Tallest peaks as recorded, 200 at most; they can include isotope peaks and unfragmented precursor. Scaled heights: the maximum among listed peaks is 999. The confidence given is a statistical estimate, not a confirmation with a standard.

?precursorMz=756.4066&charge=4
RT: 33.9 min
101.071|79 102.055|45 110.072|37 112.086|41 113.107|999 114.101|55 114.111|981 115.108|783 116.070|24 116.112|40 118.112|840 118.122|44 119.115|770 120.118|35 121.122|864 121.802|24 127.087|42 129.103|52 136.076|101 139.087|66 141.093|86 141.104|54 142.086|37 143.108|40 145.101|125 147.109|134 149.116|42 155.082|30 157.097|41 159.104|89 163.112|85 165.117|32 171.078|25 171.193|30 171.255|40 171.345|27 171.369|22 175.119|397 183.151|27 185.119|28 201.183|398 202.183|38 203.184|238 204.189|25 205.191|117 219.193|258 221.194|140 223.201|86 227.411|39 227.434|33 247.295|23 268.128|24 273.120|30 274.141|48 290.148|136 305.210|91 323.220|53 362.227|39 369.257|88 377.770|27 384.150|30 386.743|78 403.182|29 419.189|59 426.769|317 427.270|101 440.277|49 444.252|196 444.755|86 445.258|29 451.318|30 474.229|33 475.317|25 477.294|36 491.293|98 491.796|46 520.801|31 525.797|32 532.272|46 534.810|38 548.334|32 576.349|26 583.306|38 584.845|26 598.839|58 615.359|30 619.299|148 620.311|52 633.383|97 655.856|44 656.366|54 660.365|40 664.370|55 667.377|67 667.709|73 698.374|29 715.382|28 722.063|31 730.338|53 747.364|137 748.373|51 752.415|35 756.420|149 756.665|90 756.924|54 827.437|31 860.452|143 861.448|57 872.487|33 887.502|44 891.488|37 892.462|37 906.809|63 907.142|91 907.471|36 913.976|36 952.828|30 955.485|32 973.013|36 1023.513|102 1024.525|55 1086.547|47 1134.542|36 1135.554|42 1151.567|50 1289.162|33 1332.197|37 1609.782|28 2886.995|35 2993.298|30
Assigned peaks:
- 175.12: y1 +R
- 290.15: y2 +D
- 419.19: y3 +E
- 532.27: y4 +I
- 619.30: y5 +S
- 747.36: y6 +Q
- 860.45: y7 +L
- 1023.51: y8 +Y
- 1151.57: y9 +Q
- 913.98: y13++
- 369.26: b1++ +[+304.2054]-K[+304.2054]
- 426.77: b2++ +D
- 491.29: b3++ +E
- 534.81: b4++ +S
- 598.84: b5++ +Q
- 655.86: b7++ +GG
- 667.38: b10+++ +K[+304.2054]EQ
- 273.12: y2-NH3
- 730.34: y6-NH3
- 1134.54: y9-NH3
- 525.80: b4-H2O++
- 101.07: imm Q
- 102.06: imm E
- 112.09: imm R-NH3
- 136.08: imm Y
- 305.21: whole tag
- 113.11: tag reporter
- 114.11: tag reporter
- 115.11: tag reporter
- 116.11: tag reporter
- 118.11: tag reporter
- 118.12: tag reporter
- 119.12: tag reporter
- 120.12: tag reporter
- 121.12: tag reporter
- 427.27: b2++ 13C
- 491.80: b3++ 13C
- 667.71: b10+++ 13C
- 748.37: y6 13C
- 861.45: y7 13C
- 1135.55: y9-NH3 13C
Putative peptide: [+304.2054]-K[+304.2054]DESQGGK[+304.2054]EQYLQSIEDR
How sure: 99%
Modified residues: an iTRAQ 8-plex tag on the N-terminus, an iTRAQ 8-plex tag on K1 and an iTRAQ 8-plex tag on K8
Elemental formula: C108[13C]21H212N35[15N]3O44
Calculated monoisotopic mass: 3021.6135 Da
Backbone bonds with an ion: 15 of 17
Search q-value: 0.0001
Order taken from the database: K8-E9

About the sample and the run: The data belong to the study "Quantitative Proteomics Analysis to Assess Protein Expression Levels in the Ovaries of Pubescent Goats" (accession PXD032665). Origin (species): Capra hircus. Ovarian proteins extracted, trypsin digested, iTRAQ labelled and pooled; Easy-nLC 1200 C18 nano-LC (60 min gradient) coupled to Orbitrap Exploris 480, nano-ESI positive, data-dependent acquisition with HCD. Sample conditions: strain: Anhui white goat; material: ovary; itraq mix: prepubertal and pubertal ovaries. Proteolysis: trypsin.